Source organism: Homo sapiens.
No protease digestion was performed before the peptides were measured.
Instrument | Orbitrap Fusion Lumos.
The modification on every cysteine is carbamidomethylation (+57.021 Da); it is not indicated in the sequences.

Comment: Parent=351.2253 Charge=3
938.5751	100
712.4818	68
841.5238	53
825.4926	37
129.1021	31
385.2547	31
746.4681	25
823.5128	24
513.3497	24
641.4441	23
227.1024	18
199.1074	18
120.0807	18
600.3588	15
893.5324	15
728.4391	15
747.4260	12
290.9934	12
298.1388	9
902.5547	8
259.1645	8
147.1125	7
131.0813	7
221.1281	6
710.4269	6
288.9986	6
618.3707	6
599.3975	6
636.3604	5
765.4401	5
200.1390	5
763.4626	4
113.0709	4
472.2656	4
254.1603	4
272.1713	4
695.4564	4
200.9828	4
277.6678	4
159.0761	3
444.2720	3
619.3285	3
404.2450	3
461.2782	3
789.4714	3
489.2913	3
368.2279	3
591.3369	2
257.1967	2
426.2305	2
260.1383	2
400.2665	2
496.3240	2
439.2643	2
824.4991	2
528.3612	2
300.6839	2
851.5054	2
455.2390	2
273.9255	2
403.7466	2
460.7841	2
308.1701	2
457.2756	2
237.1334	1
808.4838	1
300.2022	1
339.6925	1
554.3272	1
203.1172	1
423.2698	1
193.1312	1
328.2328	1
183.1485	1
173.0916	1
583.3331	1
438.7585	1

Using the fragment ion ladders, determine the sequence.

The neutral mass calculated from the precursor m/z 351.2253 and charge 3+ is 1050.654 Da.

y series, read from the C-terminus, beginning at water plus a proton (19.018):
y 385.2547: +366.2369 = unidentified residues
y 513.3497: +128.0950 = K
y 641.4441: +128.0944 = K
y 712.4818: +71.0377 = A
y 841.5238: +129.0420 = E
y 938.5751: +97.0513 = P
Last y ion to MH+: 113.09 = L/I

Combined: LPEAKK[gap 366.2369]. These steps give only the mass of each gap. I and L are not distinguished.

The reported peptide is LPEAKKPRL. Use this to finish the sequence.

366.2369: PRL, 366.238 by calculation
The peptide's calculated mass is 1050.655 Da.

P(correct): 0.99
Fragment assignments: a2 (183.1485), y3²⁺ (193.1312), int(PE-CO) (199.1074), int(AK) (200.1390), int(PE) (227.1024), int(PR) (254.1603), int(KK) (257.1967), int(PEA) (298.1388), int(AKK) (328.2328), y3-NH3 (368.2279), y3 (385.2547), int(PEAK) (426.2305), int(EAKK) (457.2756), b8²⁺ (460.7841), y8-NH3²⁺ (461.2782), y4-NH3 (496.3240), y4 (513.3497), int(PEAKK) (554.3272), y5 (641.4441), y6-NH3 (695.4564), y6 (712.4818), y7-H2O (823.5128), y7-NH3 (824.4991), y7 (841.5238), b8-H2O (902.5547), y8 (938.5751)